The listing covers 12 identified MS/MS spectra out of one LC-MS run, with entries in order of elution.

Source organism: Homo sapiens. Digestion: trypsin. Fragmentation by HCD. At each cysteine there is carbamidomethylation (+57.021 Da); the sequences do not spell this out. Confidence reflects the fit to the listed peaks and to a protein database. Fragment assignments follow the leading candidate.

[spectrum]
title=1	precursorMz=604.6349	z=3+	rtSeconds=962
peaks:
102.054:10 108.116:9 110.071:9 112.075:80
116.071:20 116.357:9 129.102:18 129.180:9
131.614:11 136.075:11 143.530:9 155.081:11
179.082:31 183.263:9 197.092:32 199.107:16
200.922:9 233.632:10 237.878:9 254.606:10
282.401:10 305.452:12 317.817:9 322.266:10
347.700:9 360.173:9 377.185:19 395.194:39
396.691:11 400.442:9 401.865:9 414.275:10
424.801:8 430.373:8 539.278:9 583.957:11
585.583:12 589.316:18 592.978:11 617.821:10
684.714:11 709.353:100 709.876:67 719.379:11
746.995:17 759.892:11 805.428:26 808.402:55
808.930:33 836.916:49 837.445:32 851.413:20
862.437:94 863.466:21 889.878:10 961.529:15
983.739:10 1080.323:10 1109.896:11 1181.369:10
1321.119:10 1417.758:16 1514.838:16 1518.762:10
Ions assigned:
805.43  y8
862.44  y9 +G
709.35  y15++
1518.76  y16 +T
759.89  y16++
808.40  y17++ +P
836.92  y18++ +G
197.09  b2 +(ac)-PG
395.19  b4 +PT
129.10  y1-H2O
179.08  b2-H2O
377.19  b4-H2O
112.08  a1
155.08  GP internal
199.11  PT internal
Possible identities: {"(ac)-PGPTPSGTNVGSSGRSPSK": "90%"}
PTMs: acetylation on the N-terminus; Protein's organism: Homo sapiens

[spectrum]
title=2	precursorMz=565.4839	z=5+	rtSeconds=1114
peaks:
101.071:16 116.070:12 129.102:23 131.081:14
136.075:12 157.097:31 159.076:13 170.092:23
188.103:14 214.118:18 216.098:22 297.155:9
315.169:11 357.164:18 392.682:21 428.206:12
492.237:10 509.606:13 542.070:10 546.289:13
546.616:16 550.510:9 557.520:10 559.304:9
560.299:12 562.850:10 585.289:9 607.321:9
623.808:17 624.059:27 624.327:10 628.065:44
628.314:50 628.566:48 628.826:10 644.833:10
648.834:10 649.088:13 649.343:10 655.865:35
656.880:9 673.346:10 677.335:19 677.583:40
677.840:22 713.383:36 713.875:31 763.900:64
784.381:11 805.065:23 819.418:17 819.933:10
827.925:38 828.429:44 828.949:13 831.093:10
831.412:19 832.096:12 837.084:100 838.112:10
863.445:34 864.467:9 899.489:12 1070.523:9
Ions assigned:
655.87  y11++
713.38  y12++ +D
763.90  y13++ +T
509.61  y13+++
827.93  y14++ +Q
863.45  y15++ +A
837.08  y22+++
157.10  b2 +VG
214.12  b3 +G
315.17  b4 +T
784.38  b8
585.29  b12++
819.42  y14-NH3++
297.16  b4-H2O
129.10  a2
216.10  GGT internal
101.07  Imm-Q
136.08  Imm-Y
828.43  y14++ M+1
Possible identities: {"VGGTPSREQDAAQTDGLRTTTSYQRK": "90%"}
PTMs: none; Protein's organism: Homo sapiens

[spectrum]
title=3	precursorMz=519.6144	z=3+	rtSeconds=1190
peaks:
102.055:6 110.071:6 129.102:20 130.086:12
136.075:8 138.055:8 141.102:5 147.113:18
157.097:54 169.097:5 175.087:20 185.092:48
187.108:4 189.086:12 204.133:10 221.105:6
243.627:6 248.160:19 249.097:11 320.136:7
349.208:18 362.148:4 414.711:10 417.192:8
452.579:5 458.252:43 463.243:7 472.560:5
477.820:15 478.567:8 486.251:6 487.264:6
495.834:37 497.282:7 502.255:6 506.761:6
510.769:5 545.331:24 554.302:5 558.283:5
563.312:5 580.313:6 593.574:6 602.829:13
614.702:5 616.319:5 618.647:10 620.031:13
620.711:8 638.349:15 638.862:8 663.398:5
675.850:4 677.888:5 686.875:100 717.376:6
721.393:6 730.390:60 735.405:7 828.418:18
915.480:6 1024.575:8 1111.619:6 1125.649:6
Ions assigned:
147.11  y1 +K
248.16  y2 +T
349.21  y3 +T
545.33  y5 +PV
602.83  y11++
638.35  y12++ +A
686.88  y13++ +P
458.25  y13+++
730.39  y14++ +S
487.26  y14+++
185.09  b2 +PS
506.76  b10++
129.10  y1-H2O
130.09  y1-NH3
157.10  a2
141.10  PA-CO internal
169.10  PA internal
189.09  ST internal
Possible identities: {"PSPATVRSTDPVTTK": "99%"}
PTMs: none; Protein's organism: Homo sapiens

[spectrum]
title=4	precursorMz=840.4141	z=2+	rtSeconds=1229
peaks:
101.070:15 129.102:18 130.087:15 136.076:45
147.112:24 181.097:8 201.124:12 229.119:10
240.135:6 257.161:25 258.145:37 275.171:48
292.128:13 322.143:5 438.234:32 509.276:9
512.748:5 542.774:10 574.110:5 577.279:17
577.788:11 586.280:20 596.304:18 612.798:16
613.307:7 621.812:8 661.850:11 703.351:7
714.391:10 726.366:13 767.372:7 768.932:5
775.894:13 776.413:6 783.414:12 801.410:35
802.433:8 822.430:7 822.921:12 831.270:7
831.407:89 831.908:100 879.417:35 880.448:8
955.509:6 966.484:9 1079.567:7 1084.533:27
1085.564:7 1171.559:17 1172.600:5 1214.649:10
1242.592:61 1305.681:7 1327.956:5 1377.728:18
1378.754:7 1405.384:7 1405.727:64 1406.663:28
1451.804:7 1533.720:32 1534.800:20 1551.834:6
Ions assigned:
147.11  y1 +K
275.17  y2 +Q
438.23  y3 +Y
509.28  y4 +A
596.30  y5 +S
879.42  y8 +PGE
661.85  y12++
726.37  y13++ +E
775.89  y14++ +V
229.12  b2 +EV
714.39  b6
801.41  b7 +S
1084.53  b10 +PGE
542.77  b10++
1171.56  b11 +S
586.28  b11++
1242.59  b12 +A
621.81  b12++
1533.72  b14 +YQ
767.37  b14++
129.10  y1-H2O
130.09  y1-NH3
257.16  y2-H2O
258.15  y2-NH3
783.41  b7-H2O
880.45  b8-H2O
577.28  b11-H2O++
612.80  b12-H2O++
201.12  a2
831.41  parent-H2O++
831.91  parent-NH3++
292.13  YQ internal
322.14  SAY internal
101.07  Imm-Q
136.08  Imm-Y
Possible identities: {"EVESRLSPGESAYQK": "99%"}
PTMs: none; Protein's organism: Homo sapiens

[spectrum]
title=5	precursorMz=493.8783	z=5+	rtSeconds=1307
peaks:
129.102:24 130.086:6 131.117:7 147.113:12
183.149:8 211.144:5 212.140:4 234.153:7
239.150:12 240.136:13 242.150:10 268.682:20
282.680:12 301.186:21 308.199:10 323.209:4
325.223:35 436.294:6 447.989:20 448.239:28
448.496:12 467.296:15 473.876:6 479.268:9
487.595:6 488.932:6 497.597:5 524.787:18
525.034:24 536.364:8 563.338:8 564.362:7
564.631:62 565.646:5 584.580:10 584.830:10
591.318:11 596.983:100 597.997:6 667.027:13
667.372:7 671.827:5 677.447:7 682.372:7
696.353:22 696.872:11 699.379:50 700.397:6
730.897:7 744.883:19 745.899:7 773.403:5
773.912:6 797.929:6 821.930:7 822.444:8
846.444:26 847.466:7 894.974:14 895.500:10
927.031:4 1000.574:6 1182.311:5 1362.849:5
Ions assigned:
147.11  y1 +K
301.19  y3 +PG
696.87  y12++
797.93  y14++ +TT
846.44  y15++ +P
564.63  y15+++
894.97  y16++ +P
596.98  y16+++
667.03  y18+++ +PL
699.38  y19+++ +P
242.15  b2 +IQ
467.30  b4 +KP
234.15  b4++
282.68  b5++ +P
677.45  b6 +L
129.10  y1-H2O
130.09  y1-NH3
667.37  y7-H2O
183.15  PL-CO internal
211.14  PL internal
308.20  PPL internal
323.21  KPP internal
436.29  KPPL internal
Possible identities: {"IQKPPLPPTTERHERSSPLPGK": "90%"}
PTMs: none; Protein's organism: Homo sapiens

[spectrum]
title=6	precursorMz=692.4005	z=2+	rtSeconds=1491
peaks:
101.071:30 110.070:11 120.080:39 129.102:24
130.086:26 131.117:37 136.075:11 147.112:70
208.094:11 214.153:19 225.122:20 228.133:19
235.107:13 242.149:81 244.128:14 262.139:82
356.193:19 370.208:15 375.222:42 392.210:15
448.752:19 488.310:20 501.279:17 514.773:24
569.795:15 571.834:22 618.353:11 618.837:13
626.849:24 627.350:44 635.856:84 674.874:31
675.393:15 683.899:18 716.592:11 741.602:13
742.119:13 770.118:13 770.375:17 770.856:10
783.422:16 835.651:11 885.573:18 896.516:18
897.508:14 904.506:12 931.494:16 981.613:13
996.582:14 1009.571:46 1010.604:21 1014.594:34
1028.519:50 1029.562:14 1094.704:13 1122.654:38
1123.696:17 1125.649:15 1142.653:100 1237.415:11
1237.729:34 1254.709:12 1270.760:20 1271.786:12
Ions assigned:
147.11  y1 +K
262.14  y2 +D
375.22  y3 +L
488.31  y4 +L
1014.59  y8
1142.65  y9 +Q
571.83  y9++
635.86  y10++ +Q
242.15  b2 +IQ
370.21  b3 +Q
783.42  b6 +EQR
392.21  b6++
448.75  b7++ +I
1009.57  b8 +L
1122.65  b9 +L
129.10  y1-H2O
130.09  y1-NH3
244.13  y2-H2O
996.58  y8-H2O
1125.65  y9-NH3
626.85  y10-H2O++
627.35  y10-NH3++
225.12  b2-NH3
214.15  a2
683.90  parent-NH3++
101.07  Imm-Q
Possible identities: {"IQQEQRILLDK": "99%"}
PTMs: none; Protein's organism: Homo sapiens

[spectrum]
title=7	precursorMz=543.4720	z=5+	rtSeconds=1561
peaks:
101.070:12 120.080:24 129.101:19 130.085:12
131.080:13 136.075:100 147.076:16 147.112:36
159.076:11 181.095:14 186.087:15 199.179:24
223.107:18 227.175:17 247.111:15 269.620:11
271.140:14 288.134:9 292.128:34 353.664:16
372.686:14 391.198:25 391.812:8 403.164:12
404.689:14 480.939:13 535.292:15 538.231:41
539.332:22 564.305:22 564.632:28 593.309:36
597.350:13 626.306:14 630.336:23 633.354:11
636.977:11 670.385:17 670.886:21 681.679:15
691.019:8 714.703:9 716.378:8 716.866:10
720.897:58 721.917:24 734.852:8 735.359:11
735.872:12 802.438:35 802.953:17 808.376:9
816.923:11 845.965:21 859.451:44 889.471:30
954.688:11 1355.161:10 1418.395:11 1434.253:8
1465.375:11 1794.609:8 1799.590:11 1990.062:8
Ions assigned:
147.11  y1 +K
539.33  y9++
670.39  y11++ +FD
720.90  y12++ +T
480.94  y12+++
802.44  y13++ +Y
535.29  y13+++
845.97  y14++ +S
564.31  y14+++
889.47  y15++ +S
593.31  y15+++
292.13  b2 +YQ
391.20  b3 +V
538.23  b4 +M(ox)
808.38  b7 +VNG
129.10  y1-H2O
130.09  y1-NH3
186.09  GQ internal
247.11  VM(ox) internal
271.14  VNG internal
101.07  Imm-Q
120.08  Imm-F
136.08  Imm-Y
670.89  y11++ M+1
Possible identities: {"YQVM(ox)VNGQSSYTFDHRIKPEAVK": "99%"}
PTMs: oxidation on M4; Protein's organism: Homo sapiens

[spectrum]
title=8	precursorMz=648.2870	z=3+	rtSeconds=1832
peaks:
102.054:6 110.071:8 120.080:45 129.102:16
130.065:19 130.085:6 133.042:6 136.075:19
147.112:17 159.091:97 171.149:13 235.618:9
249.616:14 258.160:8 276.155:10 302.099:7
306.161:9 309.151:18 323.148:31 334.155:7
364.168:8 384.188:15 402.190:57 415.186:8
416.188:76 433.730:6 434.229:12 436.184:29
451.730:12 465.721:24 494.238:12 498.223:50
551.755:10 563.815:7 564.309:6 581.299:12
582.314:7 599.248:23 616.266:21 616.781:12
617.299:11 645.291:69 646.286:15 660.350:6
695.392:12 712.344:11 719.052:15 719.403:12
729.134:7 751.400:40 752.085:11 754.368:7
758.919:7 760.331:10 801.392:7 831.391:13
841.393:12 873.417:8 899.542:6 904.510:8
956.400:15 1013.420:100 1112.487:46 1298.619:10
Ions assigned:
147.11  y1 +K
276.16  y2 +E
436.18  y3 +C
599.25  y4 +Y
956.40  y7 +DEL
1013.42  y8 +G
1112.49  y9 +V
498.22  b4
249.62  b4++
645.29  b5 +F
323.15  b5++
416.19  b6++ +W
465.72  b7++ +V
494.24  b8++ +G
551.76  b9++ +D
616.27  b10++ +E
129.10  y1-H2O
130.09  y1-NH3
617.30  a5
302.10  GDE internal
306.16  FW-CO internal
334.16  FW internal
102.05  Imm-E
110.07  Imm-H
120.08  Imm-F
133.04  Imm-C(cam)
136.08  Imm-Y
159.09  Imm-W
Possible identities: {"M(ox)RGHFWVGDELYCEK": "99%"}
PTMs: oxidation on M1; Protein's organism: Homo sapiens

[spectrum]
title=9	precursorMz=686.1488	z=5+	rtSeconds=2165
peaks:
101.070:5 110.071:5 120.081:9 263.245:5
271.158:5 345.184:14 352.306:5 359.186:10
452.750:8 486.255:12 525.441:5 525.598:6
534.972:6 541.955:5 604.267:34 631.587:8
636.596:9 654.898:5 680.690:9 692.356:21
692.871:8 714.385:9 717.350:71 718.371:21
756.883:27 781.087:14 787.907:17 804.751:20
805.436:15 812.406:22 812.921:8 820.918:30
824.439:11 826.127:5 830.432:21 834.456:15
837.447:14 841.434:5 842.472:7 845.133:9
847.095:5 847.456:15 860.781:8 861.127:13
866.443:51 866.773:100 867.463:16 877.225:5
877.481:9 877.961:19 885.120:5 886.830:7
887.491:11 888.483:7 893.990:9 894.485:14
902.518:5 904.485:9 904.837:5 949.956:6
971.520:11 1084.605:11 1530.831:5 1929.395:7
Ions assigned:
486.26  y8++
692.36  y12++
756.88  y13++ +E
820.92  y14++ +Q
804.75  y21+++
866.44  y23+++ +GQ
604.27  b6
717.35  b7 +L
359.19  b7++
830.43  b8 +L
714.39  b14++
525.60  b15+++ +M(ox)
812.41  y14-NH3++
101.07  Imm-Q
110.07  Imm-H
866.77  y23+++ M+1
Possible identities: {"GSRSSELLGQAARNM(ox)VLQEDAILHSEDSLRK": "90%"}
PTMs: oxidation on M15; Protein's organism: Homo sapiens

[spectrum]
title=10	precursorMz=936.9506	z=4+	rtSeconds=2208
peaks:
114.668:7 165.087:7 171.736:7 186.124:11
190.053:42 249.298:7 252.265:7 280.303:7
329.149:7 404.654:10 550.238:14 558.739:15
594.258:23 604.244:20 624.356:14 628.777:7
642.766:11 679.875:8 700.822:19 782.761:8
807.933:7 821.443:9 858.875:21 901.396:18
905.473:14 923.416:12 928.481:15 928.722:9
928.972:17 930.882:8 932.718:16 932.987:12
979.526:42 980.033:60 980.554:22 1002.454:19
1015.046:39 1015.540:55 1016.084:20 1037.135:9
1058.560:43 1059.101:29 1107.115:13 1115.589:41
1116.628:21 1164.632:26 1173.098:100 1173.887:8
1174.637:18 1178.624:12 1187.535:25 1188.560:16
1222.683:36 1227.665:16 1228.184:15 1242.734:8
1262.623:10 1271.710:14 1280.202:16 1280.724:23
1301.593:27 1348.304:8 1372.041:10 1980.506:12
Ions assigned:
624.36  y18+++
979.53  y19++ +S
1015.05  y20++ +A
1058.56  y21++ +S
1115.59  y22++ +N
1173.10  y23++ +D
190.05  b1 +(ac)-M(ox)
604.24  b4 +EER
558.74  b9++
594.26  b10++ +A
700.82  b12++ +NV
858.88  b15++ +DNS
642.77  b11-NH3++
329.15  NVD internal
980.03  y19++ M+1
1015.54  y20++ M+1
Possible identities: {"(ac)-M(ox)EERPAETNANVDNSASPSVAQLAGRFREQAAAAK": "90%"}
PTMs: acetylation on the N-terminus and oxidation on M1; Protein's organism: Homo sapiens

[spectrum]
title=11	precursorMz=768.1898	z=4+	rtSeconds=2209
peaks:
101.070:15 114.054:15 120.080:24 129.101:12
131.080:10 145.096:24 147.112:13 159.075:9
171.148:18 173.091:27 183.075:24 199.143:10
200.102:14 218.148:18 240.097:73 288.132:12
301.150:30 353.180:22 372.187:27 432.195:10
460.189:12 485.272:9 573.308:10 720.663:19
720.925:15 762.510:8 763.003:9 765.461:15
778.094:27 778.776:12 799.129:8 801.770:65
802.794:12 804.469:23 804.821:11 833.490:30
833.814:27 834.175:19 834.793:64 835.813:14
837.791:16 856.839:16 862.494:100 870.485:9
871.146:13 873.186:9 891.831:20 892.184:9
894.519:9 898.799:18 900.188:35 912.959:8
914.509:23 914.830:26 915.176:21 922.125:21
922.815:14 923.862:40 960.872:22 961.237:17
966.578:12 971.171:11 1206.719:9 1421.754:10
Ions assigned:
147.11  y1 +K
804.47  y22+++
833.49  y23+++ +S
862.49  y24+++ +S
900.19  y25+++ +L
923.86  y26+++ +A
173.09  b2 +TA
301.15  b3 +Q
372.19  b4 +A
485.27  b5 +L
129.10  y1-H2O
145.10  a2
101.07  Imm-Q
Possible identities: {"TAQALSSGSGSQETKIPISLVLRLRNSKK": "90%"}
PTMs: none; Protein's organism: Homo sapiens

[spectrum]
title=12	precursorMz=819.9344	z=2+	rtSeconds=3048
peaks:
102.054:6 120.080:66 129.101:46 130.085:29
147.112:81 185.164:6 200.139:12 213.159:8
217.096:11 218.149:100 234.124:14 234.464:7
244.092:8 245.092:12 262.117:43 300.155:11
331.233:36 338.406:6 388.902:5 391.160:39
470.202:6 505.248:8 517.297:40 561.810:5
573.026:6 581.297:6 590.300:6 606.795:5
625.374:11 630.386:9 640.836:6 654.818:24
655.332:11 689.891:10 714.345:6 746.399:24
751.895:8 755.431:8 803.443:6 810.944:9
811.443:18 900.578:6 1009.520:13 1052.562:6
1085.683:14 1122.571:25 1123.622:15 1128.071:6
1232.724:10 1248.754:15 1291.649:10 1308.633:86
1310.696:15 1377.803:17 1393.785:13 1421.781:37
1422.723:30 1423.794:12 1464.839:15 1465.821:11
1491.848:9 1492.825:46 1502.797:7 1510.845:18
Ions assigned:
147.11  y1 +K
218.15  y2 +A
331.23  y3 +L
517.30  y5 +GE
630.39  y6 +I
746.40  y12++
262.12  b2 +FN
391.16  b3 +E
505.25  b7++
1122.57  b8 +I
590.30  b9++ +G
1308.63  b10 +E
654.82  b10++
129.10  y1-H2O
130.09  y1-NH3
200.14  y2-H2O
245.09  b2-NH3
581.30  b9-H2O++
234.12  a2
244.09  NE internal
300.16  IGE internal
102.05  Imm-E
120.08  Imm-F
Possible identities: {"FNEYWRLIGELAK": "99%"}
PTMs: none; Protein's organism: Homo sapiens